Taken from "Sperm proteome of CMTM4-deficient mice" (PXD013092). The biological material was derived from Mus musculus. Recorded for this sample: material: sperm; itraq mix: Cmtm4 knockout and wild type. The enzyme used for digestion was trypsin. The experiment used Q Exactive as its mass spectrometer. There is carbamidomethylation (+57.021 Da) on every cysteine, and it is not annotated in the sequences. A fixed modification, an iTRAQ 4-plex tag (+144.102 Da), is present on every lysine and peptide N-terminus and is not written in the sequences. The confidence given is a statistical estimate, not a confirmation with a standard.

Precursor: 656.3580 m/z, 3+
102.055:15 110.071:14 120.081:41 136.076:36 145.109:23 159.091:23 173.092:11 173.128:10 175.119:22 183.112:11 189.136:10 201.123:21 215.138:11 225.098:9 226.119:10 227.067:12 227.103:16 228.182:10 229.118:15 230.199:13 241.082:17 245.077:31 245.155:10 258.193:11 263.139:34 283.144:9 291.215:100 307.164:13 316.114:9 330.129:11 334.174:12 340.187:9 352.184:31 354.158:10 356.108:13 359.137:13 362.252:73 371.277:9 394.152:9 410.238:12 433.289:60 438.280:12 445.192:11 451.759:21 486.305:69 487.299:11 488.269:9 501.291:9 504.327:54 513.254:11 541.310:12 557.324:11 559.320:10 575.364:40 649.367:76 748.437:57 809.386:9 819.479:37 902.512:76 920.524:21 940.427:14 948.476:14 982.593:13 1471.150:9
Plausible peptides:
1. LLDYVATVEDEAAAAK (near certain)
Elemental formula: C82[13C]6H143N19[15N]2O29
Theoretical neutral mass: 1966.0503 Da
Share of listed intensity explained: 68%
Cleavages seen: 13 of 15
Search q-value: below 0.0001
Source protein: Dual E2 ubiquitin-conjugating enzyme/E3 ubiquitin-protein ligase BIRC6 (Birc6, O88738)
Location: 2192-2207
Protein's organism: Mus musculus
Ions assigned:
102.06 immonium E
136.08 immonium Y
145.11 intact tag
173.09 int. AT
173.13 int. TV-CO
183.11 int. TV-H2O
201.12 int. TV
227.07 int. ED-H2O
229.12 int. LD
230.20 a1
245.08 int. ED
258.19 b1
263.14 int. YV
291.22 y1
316.11 int. DEA
334.17 int. YVA
362.25 y2
371.28 b2
433.29 y3
445.19 int. TVED
486.31 b3
487.30 y4-NH3
504.33 y4
575.36 y5
649.37 b4
748.44 b5
819.48 b6
902.51 b7-H2O
920.52 b7
948.48 y8